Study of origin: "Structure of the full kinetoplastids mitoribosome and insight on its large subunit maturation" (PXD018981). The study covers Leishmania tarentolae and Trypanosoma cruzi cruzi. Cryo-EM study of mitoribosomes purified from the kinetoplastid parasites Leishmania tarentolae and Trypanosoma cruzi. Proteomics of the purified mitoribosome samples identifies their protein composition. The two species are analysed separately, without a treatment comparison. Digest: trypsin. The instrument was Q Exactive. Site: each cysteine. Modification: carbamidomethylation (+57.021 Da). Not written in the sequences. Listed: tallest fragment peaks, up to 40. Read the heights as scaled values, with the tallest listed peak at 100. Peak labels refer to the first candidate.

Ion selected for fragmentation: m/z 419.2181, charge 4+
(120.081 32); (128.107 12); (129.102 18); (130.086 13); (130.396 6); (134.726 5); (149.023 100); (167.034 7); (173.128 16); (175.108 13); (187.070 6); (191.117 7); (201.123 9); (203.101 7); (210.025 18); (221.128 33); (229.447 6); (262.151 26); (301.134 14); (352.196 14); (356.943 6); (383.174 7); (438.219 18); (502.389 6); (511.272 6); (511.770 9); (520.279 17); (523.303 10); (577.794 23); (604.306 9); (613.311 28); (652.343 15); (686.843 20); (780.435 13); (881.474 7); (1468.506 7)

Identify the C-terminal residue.
Residue: lysine (K).

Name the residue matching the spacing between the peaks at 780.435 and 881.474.
They sit 101.039 apart, and that matches threonine (T) (residue mass 101.048).

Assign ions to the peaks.
* 120.081 = imm F
* 613.311 = y11++
* 262.151 = y4++
* 577.794 = y10++
* 686.843 = y12++
* 129.102 = y1-H2O+
* 520.279 = b5+
* 173.128 = a2+
* 652.343 = y5+
* 175.108 = y4+++
* 780.435 = y6+
* 130.086 = y1-NH3+
* 523.303 = y4+
* 201.123 = b2+
* 604.306 = y11-H2O++
* 511.770 = b10++
* 881.474 = y7+
* 203.101 = internal TT
* 187.070 = internal AD
* 511.272 = y9-H2O++

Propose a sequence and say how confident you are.
VTTFADGTTKEGRYK - 99%